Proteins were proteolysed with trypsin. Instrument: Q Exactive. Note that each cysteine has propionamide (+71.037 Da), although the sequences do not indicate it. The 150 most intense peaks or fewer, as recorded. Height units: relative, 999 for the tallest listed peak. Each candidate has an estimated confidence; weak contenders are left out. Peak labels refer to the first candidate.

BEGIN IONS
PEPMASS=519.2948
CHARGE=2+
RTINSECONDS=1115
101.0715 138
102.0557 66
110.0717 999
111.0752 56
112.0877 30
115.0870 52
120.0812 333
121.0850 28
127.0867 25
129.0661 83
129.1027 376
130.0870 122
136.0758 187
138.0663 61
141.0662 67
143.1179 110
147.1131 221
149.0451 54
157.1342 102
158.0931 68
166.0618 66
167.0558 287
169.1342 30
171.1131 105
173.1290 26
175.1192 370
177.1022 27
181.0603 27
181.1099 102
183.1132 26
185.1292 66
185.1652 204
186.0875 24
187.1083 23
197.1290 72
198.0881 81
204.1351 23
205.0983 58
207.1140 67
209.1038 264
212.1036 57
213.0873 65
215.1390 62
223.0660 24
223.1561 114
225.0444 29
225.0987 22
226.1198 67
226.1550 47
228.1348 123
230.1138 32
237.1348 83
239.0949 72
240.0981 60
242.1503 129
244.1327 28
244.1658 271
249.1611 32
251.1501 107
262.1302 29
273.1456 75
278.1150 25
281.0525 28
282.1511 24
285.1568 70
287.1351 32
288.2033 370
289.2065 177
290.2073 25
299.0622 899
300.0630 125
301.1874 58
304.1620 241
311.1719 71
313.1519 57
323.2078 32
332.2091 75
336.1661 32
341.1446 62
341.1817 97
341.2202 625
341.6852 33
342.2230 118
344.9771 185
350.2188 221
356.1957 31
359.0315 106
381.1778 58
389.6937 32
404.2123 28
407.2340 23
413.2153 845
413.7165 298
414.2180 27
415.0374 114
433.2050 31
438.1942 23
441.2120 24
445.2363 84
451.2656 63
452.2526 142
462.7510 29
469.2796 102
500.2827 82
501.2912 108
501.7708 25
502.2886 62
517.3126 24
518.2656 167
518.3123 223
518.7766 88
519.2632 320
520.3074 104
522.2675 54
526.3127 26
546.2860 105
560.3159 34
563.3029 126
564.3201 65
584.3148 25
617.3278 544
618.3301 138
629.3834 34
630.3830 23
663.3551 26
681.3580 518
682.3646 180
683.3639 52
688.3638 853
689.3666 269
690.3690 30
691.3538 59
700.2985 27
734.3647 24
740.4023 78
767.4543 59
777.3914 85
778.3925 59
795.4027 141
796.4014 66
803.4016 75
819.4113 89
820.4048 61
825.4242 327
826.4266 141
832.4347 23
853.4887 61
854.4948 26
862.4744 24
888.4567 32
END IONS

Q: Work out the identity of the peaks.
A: 175.1192: y1 +R | 304.1620: y2 +E | 433.2050: y3 +E | 546.2860: y4 +L | 617.3278: y5 +A | 688.3638: y6 +A | 825.4242: y7 +H | 413.2153: y7 2+ | 462.7510: y8 2+ +V | 350.2188: b3 +LVH | 158.0931: y1-NH3 | 287.1351: y2-NH3 | 404.2123: y7-H2O 2+ | 332.2091: b3-H2O | 185.1652: a2 | 102.0557: imm E | 110.0717: imm H | 112.0877: imm R-NH3 | 111.0752: imm H isotope | 413.7165: y7 2+ isotope | 414.2180: y7 2+ 2nd isotope | 618.3301: y5 isotope | 689.3666: y6 isotope | 690.3690: y6 2nd isotope | 826.4266: y7 isotope

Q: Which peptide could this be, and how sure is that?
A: LVHAALEER (confident)